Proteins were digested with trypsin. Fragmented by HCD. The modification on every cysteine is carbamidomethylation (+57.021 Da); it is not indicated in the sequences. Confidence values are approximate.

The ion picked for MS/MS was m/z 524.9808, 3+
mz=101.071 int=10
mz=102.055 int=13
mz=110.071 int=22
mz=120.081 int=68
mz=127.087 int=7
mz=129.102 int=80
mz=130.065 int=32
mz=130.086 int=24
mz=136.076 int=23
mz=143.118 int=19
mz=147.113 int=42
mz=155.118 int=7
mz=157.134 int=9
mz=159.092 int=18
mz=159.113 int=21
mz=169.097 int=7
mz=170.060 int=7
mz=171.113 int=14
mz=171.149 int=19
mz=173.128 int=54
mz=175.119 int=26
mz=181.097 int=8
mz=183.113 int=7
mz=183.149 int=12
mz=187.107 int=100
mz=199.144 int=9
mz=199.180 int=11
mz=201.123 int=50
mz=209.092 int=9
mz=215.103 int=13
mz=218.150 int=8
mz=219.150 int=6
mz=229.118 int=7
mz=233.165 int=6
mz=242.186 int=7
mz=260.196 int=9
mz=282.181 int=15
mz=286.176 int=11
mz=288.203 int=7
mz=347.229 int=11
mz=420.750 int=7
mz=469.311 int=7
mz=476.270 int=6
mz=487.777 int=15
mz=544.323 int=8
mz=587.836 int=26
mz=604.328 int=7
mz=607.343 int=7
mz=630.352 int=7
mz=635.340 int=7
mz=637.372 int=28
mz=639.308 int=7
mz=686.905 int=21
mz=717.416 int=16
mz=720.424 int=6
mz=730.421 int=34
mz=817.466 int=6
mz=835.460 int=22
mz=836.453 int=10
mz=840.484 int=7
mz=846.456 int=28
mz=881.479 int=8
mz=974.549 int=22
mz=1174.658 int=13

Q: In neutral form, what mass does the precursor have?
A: 1571.921 Da, which is the difference m/z − 1.00728 multiplied by 3.

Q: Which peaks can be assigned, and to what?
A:
| m/z | ion |
|---|---|
| 129.10 | y1-H2O |
| 173.13 | a2 |
| 201.12 | b2 |
| 147.11 | y1 |
| 730.42 | y13^2+ |
| 846.46 | y7 |
| 637.37 | y11^2+ |
| 587.84 | y10^2+ |
| 130.09 | y1-NH3 |
| 974.55 | y8 |
| 686.91 | y12^2+ |
| 717.42 | y6 |
| 282.18 | b3-H2O |
| 487.78 | y8^2+ |
| 1174.66 | y10 |
| 102.06 | immonium E |
| 347.23 | y3 |
| 286.18 | int. SVV |
| 101.07 | immonium Q |
| 260.20 | y2 |
| 544.32 | y9^2+ |
| 242.19 | y2-H2O |
| 604.33 | y5 |
| 183.11 | b2-H2O |
| 476.27 | y4 |

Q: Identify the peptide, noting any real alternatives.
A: LSVVSLKEIQESLK
Confidence in the match: near certain
Not ruled out: -

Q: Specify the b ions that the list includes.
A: b2.

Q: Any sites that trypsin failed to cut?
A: No cut occurred after K7, so the count is 1.

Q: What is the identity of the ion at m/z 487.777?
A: m/z: 487.777 | Ion: y8^2+ | Description: the last 8 residues (KEIQESLK), charge 2+

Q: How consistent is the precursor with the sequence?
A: Error +4.5 ppm vs. calculated m/z 524.9784.